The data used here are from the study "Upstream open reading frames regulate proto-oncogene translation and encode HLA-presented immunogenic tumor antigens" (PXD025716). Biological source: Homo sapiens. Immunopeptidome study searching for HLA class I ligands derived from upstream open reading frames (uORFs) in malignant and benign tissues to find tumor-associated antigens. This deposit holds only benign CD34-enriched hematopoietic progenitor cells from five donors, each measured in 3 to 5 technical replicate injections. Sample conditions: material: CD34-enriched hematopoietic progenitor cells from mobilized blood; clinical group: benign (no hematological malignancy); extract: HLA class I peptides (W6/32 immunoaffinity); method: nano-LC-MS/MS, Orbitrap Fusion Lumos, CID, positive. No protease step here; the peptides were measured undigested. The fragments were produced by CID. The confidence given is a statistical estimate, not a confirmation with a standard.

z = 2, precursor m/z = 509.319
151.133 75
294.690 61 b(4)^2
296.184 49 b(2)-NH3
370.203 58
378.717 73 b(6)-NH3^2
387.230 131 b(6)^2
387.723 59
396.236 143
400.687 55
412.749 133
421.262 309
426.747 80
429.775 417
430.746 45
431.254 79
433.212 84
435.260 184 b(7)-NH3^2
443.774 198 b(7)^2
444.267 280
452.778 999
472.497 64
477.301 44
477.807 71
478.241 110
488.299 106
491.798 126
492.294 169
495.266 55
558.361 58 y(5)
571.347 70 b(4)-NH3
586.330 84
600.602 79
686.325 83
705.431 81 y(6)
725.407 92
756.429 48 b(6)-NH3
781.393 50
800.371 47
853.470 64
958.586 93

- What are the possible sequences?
  RRFKGQIL
ID confidence: 99%
Also possible: n/a

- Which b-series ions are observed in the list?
  b4, b6 and b7.

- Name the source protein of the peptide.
  Large ribosomal subunit protein eL32 (RPL32, P62910), residues 47 to 54.